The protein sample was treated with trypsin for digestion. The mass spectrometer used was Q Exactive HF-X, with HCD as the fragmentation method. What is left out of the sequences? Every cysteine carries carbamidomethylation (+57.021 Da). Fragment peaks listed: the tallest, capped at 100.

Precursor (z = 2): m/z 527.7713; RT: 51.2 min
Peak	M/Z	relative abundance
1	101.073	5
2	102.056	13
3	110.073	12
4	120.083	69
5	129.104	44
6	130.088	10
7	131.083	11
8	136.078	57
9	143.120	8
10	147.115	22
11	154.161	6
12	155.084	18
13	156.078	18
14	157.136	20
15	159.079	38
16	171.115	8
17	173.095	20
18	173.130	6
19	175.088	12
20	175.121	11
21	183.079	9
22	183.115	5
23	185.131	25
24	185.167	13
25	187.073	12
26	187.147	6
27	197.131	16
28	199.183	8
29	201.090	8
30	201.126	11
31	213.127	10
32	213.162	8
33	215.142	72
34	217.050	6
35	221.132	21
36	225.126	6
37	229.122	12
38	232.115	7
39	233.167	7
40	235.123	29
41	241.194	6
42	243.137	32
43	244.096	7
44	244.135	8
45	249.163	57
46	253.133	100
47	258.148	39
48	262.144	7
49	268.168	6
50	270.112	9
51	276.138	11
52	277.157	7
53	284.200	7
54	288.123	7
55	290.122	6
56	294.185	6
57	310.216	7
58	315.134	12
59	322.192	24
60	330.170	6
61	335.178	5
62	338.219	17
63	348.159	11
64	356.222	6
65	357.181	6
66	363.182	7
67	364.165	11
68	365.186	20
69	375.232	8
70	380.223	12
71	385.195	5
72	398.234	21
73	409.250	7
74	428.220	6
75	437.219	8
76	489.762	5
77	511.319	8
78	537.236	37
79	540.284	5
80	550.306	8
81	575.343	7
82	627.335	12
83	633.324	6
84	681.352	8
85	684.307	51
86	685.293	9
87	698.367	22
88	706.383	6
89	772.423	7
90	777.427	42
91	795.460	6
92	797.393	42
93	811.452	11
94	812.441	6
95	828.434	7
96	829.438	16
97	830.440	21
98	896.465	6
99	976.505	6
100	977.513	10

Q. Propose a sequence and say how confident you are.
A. TGVLFGDW(diox)K (prob. 90%)

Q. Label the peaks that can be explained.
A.
120.083: imm F
129.104: y1-18
130.088: y1-17
131.083: a2
147.115: y1
159.079: b2
258.148: b3
348.159: y2-17
365.186: y2
537.236: y4
684.307: y5
797.393: y6
896.465: y7